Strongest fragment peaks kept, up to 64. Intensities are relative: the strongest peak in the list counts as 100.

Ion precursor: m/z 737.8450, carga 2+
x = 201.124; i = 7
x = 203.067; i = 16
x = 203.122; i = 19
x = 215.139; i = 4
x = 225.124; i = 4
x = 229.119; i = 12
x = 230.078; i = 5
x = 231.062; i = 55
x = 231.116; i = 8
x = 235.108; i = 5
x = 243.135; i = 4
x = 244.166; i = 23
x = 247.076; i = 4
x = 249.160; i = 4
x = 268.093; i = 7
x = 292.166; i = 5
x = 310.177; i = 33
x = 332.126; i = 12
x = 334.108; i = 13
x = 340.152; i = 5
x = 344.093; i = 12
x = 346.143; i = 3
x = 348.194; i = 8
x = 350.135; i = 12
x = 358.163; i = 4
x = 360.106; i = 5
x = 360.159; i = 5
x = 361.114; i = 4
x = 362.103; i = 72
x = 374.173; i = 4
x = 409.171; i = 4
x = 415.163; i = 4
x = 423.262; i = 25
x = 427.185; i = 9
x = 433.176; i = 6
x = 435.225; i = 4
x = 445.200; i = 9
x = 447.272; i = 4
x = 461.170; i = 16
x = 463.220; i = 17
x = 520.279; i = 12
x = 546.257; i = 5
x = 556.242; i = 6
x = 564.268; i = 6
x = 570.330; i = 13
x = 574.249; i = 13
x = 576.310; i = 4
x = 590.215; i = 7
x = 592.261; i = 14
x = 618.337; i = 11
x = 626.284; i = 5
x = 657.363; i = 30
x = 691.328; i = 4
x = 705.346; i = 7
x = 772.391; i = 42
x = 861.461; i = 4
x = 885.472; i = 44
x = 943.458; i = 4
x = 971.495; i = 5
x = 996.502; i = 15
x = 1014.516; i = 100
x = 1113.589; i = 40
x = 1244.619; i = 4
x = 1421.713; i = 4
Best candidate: N[Deamidated]DMVEIDSFLYK (0.95)
Modifications: deamidation on N1; Molecular formula: C66H99N13O23S; Precursor mass error: +3.9 ppm; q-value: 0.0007; Protein's organism: Galleria mellonella; Order taken from the database: N1-D2, Y11-K12
Fragment annotation: 201.124 (internal VE-CO) | 203.067 (a2) | 203.122 (internal MV-CO) | 215.139 (internal EI-CO) | 225.124 (internal EI-H2O) | 229.119 (internal VE) | 231.062 (b2) | 231.116 (internal MV) | 235.108 (internal SF) | 243.135 (internal EI) | 247.076 (internal DM) | 292.166 (y2-H2O) | 310.177 (y2) | 332.126 (internal DSF-H2O) | 334.108 (a3) | 340.152 (internal EID-H2O) | 344.093 (b3-H2O) | 346.143 (internal DMV) | 348.194 (internal SFL) | 350.135 (internal DSF) | 358.163 (internal EID) | 360.159 (internal MVE) | 362.103 (b3) | 423.262 (y3) | 433.176 (a4) | 461.170 (b4) | 463.220 (internal IDSF) | 570.330 (y4) | 590.215 (b5) | 657.363 (y5) | 772.391 (y6) | 885.472 (y7) | 996.502 (y8-H2O) | 1014.516 (y8) | 1113.589 (y9) | 1244.619 (y10)

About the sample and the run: Organism of origin: Galleria mellonella. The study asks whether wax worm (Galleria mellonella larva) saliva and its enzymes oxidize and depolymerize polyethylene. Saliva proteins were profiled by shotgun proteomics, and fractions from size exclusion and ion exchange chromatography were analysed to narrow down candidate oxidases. Sample details: material: saliva; time: larva; medium: beeswax. Enzymatic digestion was performed using trypsin. What were the spectra measured on? Q Exactive HF.